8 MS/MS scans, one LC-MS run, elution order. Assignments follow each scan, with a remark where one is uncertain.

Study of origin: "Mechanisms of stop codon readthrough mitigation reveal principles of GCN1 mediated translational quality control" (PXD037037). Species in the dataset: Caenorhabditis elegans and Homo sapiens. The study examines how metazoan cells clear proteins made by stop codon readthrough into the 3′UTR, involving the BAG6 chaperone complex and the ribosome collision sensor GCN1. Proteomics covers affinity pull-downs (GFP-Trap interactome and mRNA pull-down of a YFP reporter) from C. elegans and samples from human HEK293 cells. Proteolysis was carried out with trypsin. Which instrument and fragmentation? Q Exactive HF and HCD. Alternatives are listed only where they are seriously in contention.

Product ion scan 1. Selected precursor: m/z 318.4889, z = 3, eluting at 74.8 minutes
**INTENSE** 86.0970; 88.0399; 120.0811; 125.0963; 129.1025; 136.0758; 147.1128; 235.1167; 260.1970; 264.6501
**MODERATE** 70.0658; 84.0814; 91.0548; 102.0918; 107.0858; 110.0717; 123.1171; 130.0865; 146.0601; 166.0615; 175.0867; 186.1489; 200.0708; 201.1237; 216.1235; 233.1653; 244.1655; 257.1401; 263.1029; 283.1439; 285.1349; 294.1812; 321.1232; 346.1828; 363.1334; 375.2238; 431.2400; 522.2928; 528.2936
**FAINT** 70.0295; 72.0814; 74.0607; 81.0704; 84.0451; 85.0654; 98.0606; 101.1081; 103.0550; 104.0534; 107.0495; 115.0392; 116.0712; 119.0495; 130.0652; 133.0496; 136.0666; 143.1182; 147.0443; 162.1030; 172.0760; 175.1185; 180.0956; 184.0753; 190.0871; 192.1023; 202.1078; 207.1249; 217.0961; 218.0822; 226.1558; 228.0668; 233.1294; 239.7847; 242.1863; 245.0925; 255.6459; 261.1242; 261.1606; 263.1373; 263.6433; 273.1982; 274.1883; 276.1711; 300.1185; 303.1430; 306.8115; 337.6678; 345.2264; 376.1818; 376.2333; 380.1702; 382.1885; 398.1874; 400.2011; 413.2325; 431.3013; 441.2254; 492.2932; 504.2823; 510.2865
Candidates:
* DFYPHFK, high
Bond coverage: 5 of 6; Source protein: Acyl-CoA dehydrogenase family member 11 (acds-10, O01590); Position in protein: 44-50; Taxon: Caenorhabditis elegans; Residues whose order the peaks leave open: D1-F2
Peak labels: 147.1128 = y(1), 74.0607 = y(1)++, 294.1812 = y(2), 431.2400 = y(3), 216.1235 = y(3)++, 528.2936 = y(4), 264.6501 = y(4)++, 346.1828 = y(5)++, 263.1029 = b(2), 129.1025 = y(1)-H2O, 130.0865 = y(1)-NH3, 276.1711 = y(2)-H2O, 413.2325 = y(3)-H2O, 337.6678 = y(5)-NH3++, 245.0925 = b(2)-H2O, 88.0399 = a(1), 382.1885 = int PHF, 70.0658 = imm. P, 84.0814 = imm. K-NH3, 101.1081 = imm. K, 110.0717 = imm. H, 120.0811 = imm. F, 136.0758 = imm. Y

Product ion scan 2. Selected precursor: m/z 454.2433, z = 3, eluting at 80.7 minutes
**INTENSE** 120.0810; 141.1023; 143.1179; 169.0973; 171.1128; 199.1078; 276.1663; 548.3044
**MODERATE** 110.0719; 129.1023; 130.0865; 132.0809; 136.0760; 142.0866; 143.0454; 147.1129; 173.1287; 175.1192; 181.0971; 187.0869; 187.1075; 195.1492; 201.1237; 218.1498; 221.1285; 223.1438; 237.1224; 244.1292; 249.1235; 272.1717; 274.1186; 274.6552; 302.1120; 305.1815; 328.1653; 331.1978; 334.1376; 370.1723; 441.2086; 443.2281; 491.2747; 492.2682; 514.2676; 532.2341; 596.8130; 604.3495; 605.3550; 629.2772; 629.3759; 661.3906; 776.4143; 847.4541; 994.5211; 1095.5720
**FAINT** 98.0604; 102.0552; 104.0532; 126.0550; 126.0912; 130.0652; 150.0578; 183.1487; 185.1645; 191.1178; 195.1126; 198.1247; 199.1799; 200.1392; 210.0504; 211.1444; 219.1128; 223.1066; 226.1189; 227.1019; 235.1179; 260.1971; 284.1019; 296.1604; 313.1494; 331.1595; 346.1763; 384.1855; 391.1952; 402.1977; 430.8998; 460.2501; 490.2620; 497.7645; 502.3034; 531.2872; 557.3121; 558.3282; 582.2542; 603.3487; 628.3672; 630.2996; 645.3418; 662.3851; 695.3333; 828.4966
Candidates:
* APPTFADLGK(+58.01)SAK, medium
Peak labels: 147.1129 = y(1), 218.1498 = y(2), 305.1815 = y(3), 548.3044 = y(5), 274.6552 = y(5)++, 661.3906 = y(6), 331.1978 = y(6)++, 776.4143 = y(7), 847.4541 = y(8), 994.5211 = y(9), 497.7645 = y(9)++, 1095.5720 = y(10), 596.8130 = y(11)++, 645.3418 = y(12)++, 169.0973 = b(2), 514.2676 = b(5), 129.1023 = y(1)-H2O, 130.0865 = y(1)-NH3, 200.1392 = y(2)-H2O, 201.1237 = y(2)-NH3, 141.1023 = a(2), 143.1179 = int LG-CO, 171.1128 = int LG, 181.0971 = int PT-H2O, 191.1178 = int FA-CO, 195.1126 = int PP, 199.1078 = int PT, 219.1128 = int FA, 221.1285 = int TF-CO, 244.1292 = int GK(+58.01), 249.1235 = int TF, 296.1604 = int PPT, 313.1494 = int GK(+58.01)S-H2O, 328.1653 = int PTF-H2O, 331.1595 = int GK(+58.01)S, 334.1376 = int FAD, 346.1763 = int PTF, 402.1977 = int GK(+58.01)SA, 443.2281 = int PPTF, 120.0810 = imm. F

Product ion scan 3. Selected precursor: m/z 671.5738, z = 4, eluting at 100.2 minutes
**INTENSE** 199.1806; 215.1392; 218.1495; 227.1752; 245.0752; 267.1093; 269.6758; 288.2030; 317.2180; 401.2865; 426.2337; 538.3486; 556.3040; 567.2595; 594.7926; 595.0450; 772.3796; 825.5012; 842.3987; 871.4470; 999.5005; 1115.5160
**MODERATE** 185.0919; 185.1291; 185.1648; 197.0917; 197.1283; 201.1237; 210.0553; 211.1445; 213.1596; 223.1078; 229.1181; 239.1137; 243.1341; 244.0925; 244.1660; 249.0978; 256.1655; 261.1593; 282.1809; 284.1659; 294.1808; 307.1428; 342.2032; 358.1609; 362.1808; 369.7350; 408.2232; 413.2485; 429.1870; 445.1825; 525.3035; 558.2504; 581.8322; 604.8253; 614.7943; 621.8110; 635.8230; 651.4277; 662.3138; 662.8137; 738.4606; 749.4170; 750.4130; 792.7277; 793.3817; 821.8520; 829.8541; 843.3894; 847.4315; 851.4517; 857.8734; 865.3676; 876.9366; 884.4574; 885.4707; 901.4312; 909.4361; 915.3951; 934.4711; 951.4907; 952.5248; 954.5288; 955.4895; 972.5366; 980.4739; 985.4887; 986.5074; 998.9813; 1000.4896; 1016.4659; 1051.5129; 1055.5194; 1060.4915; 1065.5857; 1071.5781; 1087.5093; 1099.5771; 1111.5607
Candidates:
* YQH(+15.99)ELEDAEGRADQAESSLHLIR, medium
Peak labels: 288.2030 = y(2), 401.2865 = y(3), 538.3486 = y(4), 269.6758 = y(4)++, 651.4277 = y(5), 738.4606 = y(6), 369.7350 = y(6)++, 825.5012 = y(7), 413.2485 = y(7)++, 954.5288 = y(8), 876.9366 = y(16)++, 934.4711 = y(17)++, 998.9813 = y(18)++, 1055.5194 = y(19)++, 445.1825 = b(3), 829.8541 = b(14)++, 865.3676 = b(15)++, 261.1593 = y(4)-NH3++

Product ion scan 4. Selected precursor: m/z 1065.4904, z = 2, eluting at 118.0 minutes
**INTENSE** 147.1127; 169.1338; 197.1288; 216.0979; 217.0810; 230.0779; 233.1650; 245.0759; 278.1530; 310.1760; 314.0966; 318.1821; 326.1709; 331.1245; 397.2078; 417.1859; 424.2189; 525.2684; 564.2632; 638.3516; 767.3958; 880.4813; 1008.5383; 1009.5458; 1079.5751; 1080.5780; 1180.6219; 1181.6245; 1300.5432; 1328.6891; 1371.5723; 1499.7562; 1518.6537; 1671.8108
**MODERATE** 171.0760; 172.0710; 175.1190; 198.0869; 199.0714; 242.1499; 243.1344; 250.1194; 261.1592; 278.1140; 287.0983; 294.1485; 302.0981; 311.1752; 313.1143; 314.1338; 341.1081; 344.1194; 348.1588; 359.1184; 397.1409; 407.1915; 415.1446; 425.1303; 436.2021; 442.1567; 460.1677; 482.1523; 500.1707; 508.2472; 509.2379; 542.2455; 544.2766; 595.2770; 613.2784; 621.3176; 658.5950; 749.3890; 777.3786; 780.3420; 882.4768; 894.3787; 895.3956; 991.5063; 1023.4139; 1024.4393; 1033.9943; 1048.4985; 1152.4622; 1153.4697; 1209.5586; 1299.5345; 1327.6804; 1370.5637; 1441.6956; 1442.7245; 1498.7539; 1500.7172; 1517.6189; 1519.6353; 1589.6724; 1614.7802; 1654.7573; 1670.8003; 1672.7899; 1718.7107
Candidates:
* TNDEGN(+0.98)GNFTAQLELTNYK, medium
* TNDEGNGN(+0.98)FTAQLELTNYK, very low
Too few site-determining ions to place the modification firmly.
Source protein: Disorganized muscle protein 1 (dim-1, Q18066); Position in protein: 583-601; Taxon: Caenorhabditis elegans
Peak labels (first sequence): 147.1127 = y(1), 310.1760 = y(2), 424.2189 = y(3), 525.2684 = y(4), 638.3516 = y(5), 767.3958 = y(6), 880.4813 = y(7), 1008.5383 = y(8), 1079.5751 = y(9), 1180.6219 = y(10), 1327.6804 = y(11), 1498.7539 = y(13), 1670.8003 = y(15), 216.0979 = b(2), 331.1245 = b(3), 460.1677 = b(4), 407.1915 = y(3)-NH3, 749.3890 = y(6)-H2O, 991.5063 = y(8)-NH3, 198.0869 = b(2)-H2O, 199.0714 = b(2)-NH3, 313.1143 = b(3)-H2O, 314.0966 = b(3)-NH3, 442.1567 = b(4)-H2O, 230.0779 = int GN(+0.98)G, 287.0983 = int N(+0.98)GN, 302.0981 = int DEG, 341.1081 = int NDE-H2O, 344.1194 = int GN(+0.98)GN, 359.1184 = int NDE, 1009.5458 = y(8) 13C, 1181.6245 = y(10) 13C

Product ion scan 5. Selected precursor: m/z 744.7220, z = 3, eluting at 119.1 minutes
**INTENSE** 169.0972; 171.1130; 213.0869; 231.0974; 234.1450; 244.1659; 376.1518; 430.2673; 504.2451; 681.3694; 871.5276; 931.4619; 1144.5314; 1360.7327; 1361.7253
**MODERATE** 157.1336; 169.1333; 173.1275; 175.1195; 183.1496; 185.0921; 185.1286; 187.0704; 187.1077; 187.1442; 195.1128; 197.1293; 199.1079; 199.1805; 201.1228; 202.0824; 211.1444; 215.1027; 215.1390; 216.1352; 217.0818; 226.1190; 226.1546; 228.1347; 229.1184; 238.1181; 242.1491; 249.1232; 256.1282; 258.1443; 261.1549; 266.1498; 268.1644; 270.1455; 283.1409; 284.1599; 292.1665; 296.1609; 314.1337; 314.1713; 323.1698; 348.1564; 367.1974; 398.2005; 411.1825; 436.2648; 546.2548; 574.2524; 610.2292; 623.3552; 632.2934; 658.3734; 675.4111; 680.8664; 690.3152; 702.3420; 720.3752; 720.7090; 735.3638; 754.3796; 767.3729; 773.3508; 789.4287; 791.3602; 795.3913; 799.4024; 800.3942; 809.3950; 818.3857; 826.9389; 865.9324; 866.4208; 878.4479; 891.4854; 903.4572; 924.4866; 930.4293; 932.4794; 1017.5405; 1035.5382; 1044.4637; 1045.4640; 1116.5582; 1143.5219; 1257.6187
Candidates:
* APPTPDYKPPQFGYGALPVSK via the M+2 peak, low
* DVVM(+15.99)TQTPASVSEPVGGTVTIK, very low
* APPTPDYKPPQ(+0.98)FGYGALPVSK via the M+1 peak, very low
Peak labels (first sequence): 234.1450 = y(2), 430.2673 = y(4), 891.4854 = y(9), 1360.7327 = y(13), 680.8664 = y(13)++, 932.4794 = y(17)++, 720.3752 = y(20)+++, 169.0972 = b(2), 266.1498 = b(3), 367.1974 = b(4), 216.1352 = y(2)-H2O, 681.3694 = y(13)++ 13C, 720.7090 = y(20)+++ 13C, 1361.7253 = y(13) 13C

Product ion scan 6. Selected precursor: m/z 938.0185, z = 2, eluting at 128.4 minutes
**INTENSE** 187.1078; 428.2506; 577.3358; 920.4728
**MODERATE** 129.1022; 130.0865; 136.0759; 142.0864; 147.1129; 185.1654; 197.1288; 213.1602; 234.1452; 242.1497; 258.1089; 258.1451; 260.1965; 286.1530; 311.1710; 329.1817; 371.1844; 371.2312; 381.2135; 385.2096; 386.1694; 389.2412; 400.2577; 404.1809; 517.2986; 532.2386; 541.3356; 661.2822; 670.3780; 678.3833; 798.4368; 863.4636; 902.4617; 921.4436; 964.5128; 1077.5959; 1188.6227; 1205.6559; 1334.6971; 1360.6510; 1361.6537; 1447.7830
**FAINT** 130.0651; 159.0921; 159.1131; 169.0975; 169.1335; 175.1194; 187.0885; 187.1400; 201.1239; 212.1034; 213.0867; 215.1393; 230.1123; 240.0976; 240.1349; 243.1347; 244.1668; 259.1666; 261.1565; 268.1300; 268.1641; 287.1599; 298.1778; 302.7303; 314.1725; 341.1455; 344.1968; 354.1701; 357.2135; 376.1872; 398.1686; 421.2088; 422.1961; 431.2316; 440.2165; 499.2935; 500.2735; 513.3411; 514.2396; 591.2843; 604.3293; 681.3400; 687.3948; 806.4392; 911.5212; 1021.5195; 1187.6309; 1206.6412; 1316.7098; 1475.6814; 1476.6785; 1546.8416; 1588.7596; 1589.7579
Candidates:
* AAK(+58.01)VLEQLTGQTPVFSK, medium
Peak labels: 147.1129 = y(1), 234.1452 = y(2), 381.2135 = y(3), 577.3358 = y(5), 678.3833 = y(6), 806.4392 = y(7), 863.4636 = y(8), 964.5128 = y(9), 1077.5959 = y(10), 1205.6559 = y(11), 1334.6971 = y(12), 1447.7830 = y(13), 1546.8416 = y(14), 329.1817 = b(3), 428.2506 = b(4), 541.3356 = b(5), 670.3780 = b(6), 798.4368 = b(7), 911.5212 = b(8), 129.1022 = y(1)-H2O, 130.0865 = y(1)-NH3, 1188.6227 = y(11)-NH3, 311.1710 = b(3)-H2O, 400.2577 = a(4), 513.3411 = a(5), 298.1778 = int TPV, 344.1968 = int PVF, 357.2135 = int AK(+58.01)V, 431.2316 = int PVFS

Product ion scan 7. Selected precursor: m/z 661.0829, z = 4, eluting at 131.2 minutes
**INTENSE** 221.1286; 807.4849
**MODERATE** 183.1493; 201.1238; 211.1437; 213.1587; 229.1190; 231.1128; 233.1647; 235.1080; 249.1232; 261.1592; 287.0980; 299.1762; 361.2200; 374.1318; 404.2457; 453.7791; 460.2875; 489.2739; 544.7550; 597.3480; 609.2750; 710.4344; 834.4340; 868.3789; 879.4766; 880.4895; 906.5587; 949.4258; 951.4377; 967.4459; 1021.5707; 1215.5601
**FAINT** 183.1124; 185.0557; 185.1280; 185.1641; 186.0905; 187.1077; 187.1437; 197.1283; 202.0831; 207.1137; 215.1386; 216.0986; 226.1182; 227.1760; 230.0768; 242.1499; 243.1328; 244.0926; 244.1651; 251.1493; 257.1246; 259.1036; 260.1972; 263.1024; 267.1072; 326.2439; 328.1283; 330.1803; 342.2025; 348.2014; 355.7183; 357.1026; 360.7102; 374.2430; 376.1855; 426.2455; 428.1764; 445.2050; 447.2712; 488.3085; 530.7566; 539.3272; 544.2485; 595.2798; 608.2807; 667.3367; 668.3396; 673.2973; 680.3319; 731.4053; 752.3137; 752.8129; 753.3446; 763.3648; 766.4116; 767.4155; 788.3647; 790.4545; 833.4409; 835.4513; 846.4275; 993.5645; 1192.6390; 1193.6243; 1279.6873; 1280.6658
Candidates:
* FTVN(+0.98)LHTNTADFSGNDVPLHVSVR, low
* FTVNLHTN(+0.98)TADFSGNDVPLHVSVR, low
Too few site-determining ions to place the modification firmly.
Peak labels (first sequence): 361.2200 = y(3), 460.2875 = y(4), 597.3480 = y(5), 299.1762 = y(5)++, 710.4344 = y(6), 355.7183 = y(6)++, 807.4849 = y(7), 404.2457 = y(7)++, 906.5587 = y(8), 453.7791 = y(8)++, 1021.5707 = y(9), 1192.6390 = y(11), 1279.6873 = y(12), 249.1232 = b(2), 1215.5601 = b(11), 608.2807 = b(11)++, 868.3789 = b(16)++, 790.4545 = y(7)-NH3, 231.1128 = b(2)-H2O, 330.1803 = b(3)-H2O, 445.2050 = b(4)-H2O, 673.2973 = b(12)-NH3++, 221.1286 = a(2), 183.1124 = int TV-H2O, 183.1493 = int PL-CO, 187.1077 = int VS, 197.1283 = int VP, 201.1238 = int TV, 202.0831 = int ND-CO, 207.1137 = int FS-CO, 211.1437 = int PL, 216.0986 = int TN, 229.1190 = int N(+0.98)L, 230.0768 = int ND, 235.1080 = int FS, 251.1493 = int LH, 259.1036 = int SGN, 263.1024 = int DF, 287.0980 = int GND, 348.2014 = int PLH, 374.1318 = int SGND, 447.2712 = int VPLH

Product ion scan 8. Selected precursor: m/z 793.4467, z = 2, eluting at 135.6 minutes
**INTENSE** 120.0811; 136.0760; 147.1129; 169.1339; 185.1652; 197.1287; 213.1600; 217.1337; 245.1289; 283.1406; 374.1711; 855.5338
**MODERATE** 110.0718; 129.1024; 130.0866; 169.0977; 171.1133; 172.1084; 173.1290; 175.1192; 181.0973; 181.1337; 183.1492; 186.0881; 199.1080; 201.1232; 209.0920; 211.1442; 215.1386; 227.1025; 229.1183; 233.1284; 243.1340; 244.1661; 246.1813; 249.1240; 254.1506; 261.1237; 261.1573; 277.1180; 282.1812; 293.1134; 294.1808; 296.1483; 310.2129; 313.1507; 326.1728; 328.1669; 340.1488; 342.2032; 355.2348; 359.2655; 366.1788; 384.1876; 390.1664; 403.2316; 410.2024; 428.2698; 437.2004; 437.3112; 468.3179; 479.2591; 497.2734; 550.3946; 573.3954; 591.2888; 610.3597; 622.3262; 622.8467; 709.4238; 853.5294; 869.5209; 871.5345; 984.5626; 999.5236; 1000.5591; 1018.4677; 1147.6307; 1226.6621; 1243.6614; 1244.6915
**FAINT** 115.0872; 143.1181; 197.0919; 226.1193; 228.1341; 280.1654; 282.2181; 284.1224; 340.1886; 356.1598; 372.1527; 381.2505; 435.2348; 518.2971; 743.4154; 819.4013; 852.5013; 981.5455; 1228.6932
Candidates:
* LVEPFEP(+15.99)GQTLIVK, very low
* LVEP(+15.99)FEPGQTLIVK, very low
Too few site-determining ions to place the modification firmly.
Peak labels (first sequence): 147.1129 = y(1), 246.1813 = y(2), 359.2655 = y(3), 573.3954 = y(5), 871.5345 = y(8), 1000.5591 = y(9), 1147.6307 = y(10), 1244.6915 = y(11), 622.8467 = y(11)++, 213.1600 = b(2), 342.2032 = b(3), 129.1024 = y(1)-H2O, 130.0866 = y(1)-NH3, 1226.6621 = y(11)-H2O, 185.1652 = a(2), 326.1728 = int VEP, 356.1598 = int EPF-H2O, 372.1527 = int FEP(+15.99)-H2O, 374.1711 = int EPF, 390.1664 = int FEP(+15.99), 120.0811 = imm. F